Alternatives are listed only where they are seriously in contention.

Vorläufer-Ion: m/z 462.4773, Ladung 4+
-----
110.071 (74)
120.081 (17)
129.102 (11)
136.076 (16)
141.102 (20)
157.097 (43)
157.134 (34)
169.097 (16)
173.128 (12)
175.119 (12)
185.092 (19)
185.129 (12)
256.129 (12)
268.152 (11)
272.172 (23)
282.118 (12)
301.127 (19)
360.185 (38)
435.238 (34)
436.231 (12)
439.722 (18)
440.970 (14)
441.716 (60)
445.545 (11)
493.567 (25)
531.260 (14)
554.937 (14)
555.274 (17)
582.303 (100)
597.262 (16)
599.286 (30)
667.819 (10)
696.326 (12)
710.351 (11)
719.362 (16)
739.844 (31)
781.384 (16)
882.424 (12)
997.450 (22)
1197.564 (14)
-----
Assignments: H immonium 110.071 | F immonium 120.081 | Y immonium 136.076 | internal-PA-28 141.102 | a2 157.097 | internal-AL-28 157.134 | internal-PA 169.097 | y1 175.119 | b2 185.092 | internal-AL 185.129 | b3 256.129 | y2 272.172 | internal-SGH 282.118 | internal-YH 301.127 | y5^2+ 360.185 | y3 435.238 | y6^2+ 441.716 | y10^3+ 445.545 | y12^3+ 493.567 | y13^3+ 531.260 | y14^3+ 554.937 | y14^3+ isotope 555.274 | y4 582.303 | y9^2+ 599.286 | y10^2+ 667.819 | y11^2+ 696.326 | y5 719.362 | y12^2+ 739.844 | y6 882.424 | y7 997.450 | y9 1197.564
Best match: SPALSGHSIDYHFYPR (0.99)
Modified residues: none; Elemental formula: C85H119N23O24; Calculated monoisotopic mass: 1845.8798 Da; Residues whose order the peaks leave open: S1-P2, S8-I9

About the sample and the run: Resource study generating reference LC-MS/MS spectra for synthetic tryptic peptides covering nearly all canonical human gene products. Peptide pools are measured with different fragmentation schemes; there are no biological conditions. The sample: run type: standard. Fragmentation: HCD. Source: synthetic peptides.